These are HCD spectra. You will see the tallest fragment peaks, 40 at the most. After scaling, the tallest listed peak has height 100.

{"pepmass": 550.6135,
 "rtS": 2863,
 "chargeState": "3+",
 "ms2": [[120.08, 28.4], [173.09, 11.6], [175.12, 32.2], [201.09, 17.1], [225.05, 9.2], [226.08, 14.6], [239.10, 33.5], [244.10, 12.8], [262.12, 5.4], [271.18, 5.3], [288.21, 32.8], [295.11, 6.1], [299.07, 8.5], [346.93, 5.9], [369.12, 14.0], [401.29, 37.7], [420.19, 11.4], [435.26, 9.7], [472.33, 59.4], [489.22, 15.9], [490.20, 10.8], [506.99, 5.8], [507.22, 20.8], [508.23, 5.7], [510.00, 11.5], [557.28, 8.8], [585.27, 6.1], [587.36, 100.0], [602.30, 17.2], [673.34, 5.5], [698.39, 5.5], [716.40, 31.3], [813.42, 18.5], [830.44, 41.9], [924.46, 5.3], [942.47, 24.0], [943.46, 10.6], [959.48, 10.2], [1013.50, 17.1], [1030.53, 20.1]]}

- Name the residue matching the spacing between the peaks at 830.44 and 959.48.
  Between the peaks lies a gap of 129.04, matching glutamate (E), for which the residue mass is 129.04.

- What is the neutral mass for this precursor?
  The m/z less the proton mass (1.00728), all multiplied by 3, is 1648.819 Da.

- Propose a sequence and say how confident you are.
  TGFNSIAENEDALLR
Certainty: 0.99
Other candidates: none in contention

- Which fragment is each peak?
  y1+ 175.12; y2+ 288.21; y3+ 401.29; y4+ 472.33; y5+ 587.36; y6+ 716.40; y7+ 830.44; y8+ 959.48; y9+ 1030.53; b4+ 420.19; y2-NH3+ 271.18; y6-H2O+ 698.39; y7-NH3+ 813.42; y8-NH3+ 942.47; y9-NH3+ 1013.50; b5-H2O+ 489.22; b5-NH3+ 490.20; b6-H2O+ 602.30; b7-H2O+ 673.34; int. AE-CO 173.09; int. AE 201.09; int. EN-H2O 226.08; int. EN 244.10; int. FN 262.12; immonium F 120.08